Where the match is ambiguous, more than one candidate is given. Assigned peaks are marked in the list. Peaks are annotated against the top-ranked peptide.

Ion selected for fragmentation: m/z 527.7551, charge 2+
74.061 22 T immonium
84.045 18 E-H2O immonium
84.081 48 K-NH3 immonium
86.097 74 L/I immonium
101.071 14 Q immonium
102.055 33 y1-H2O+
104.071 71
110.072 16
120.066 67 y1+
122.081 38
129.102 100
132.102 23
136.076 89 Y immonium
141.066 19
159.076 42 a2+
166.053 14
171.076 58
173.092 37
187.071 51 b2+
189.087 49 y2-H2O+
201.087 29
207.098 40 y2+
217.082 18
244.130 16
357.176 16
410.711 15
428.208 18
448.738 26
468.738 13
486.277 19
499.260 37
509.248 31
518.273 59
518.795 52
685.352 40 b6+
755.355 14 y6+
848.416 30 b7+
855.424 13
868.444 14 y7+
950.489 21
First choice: GELKEQYST
Match probability: 0.99
Molecular formula: C45H71N11O18
Monoisotopic mass: 1053.4979 Da
Explained intensity: 46%
Observed mass: 1053.496 Da
Order not fixed by the main ion series: G1-E2, K4-Q6

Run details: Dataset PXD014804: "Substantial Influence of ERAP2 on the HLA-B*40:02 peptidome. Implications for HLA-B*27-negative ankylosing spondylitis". The sample was obtained from Homo sapiens. Conditions of this sample: strain: HMy2.C1R transfected with HLA-B*40:02; material: B lymphoblastoid cells; extract: HLA class I-bound peptides (W6/32 immunoaffinity, acid elution). The samples were not digested with a protease. The fragmentation method was HCD, and the measurements were made on Q Exactive.